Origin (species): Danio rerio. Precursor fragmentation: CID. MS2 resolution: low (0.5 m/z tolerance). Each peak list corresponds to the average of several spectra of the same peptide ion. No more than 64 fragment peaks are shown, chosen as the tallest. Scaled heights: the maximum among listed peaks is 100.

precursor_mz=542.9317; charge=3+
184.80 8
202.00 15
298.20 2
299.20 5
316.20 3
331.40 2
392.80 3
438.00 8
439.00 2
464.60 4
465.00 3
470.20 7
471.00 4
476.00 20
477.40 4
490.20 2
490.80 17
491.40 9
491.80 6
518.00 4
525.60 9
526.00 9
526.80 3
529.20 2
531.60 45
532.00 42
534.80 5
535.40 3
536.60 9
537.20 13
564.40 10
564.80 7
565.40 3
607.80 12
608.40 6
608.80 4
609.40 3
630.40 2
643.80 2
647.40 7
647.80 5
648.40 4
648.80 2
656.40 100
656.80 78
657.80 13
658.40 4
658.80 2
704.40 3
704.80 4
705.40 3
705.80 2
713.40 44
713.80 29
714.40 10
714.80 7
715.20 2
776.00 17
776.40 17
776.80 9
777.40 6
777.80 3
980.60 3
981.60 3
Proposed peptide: SNNPSFPVGC[+57.0215]HVVGR
Assignment confidence: 99%
PTMs: carbamidomethylation on C10; Chemical formula: C69H107N23O21S; Calculated mass: 1625.7733 Da; Matched intensity: 35%; Order taken from the database: S1-N2, P7-V8, G9-V12, V13-R15
Ion assignments:
* 202.00 = b2
* 298.20 = b3-H2O
* 316.20 = b3
* 331.40 = y3
* 392.80 = y7^2
* 476.00 = y13^3
* 490.80 = y9^2
* 537.20 = precursor-H2O^3
* 564.40 = y10^2
* 607.80 = y11^2
* 656.40 = y12^2
* 713.40 = y13^2
* 980.60 = y9